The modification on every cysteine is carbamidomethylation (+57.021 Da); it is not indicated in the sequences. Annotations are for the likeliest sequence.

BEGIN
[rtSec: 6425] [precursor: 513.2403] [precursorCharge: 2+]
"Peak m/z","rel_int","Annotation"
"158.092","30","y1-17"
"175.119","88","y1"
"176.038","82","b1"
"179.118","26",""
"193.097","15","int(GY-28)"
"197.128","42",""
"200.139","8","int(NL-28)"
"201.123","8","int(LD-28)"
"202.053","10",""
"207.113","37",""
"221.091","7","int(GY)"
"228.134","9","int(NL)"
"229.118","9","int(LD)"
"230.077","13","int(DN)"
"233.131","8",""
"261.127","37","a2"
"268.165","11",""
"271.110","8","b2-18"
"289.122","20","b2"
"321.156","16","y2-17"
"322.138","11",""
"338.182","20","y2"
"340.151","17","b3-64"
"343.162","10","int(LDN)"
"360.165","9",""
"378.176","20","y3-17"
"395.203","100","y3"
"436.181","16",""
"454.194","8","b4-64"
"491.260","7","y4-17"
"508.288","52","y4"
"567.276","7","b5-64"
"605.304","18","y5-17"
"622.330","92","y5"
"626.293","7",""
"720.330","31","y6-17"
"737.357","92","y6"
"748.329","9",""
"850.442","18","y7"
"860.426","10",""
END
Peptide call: [Formyl]-M[Oxidation]LDNLGYR (prob. 90%)
Measured neutral mass: 1024.466 Da

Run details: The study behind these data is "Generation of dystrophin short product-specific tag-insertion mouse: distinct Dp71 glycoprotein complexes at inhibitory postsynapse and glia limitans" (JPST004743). The sample was prepared from Mus musculus. Protease used: trypsin. Spectra from Q Exactive, fragmentation method HCD.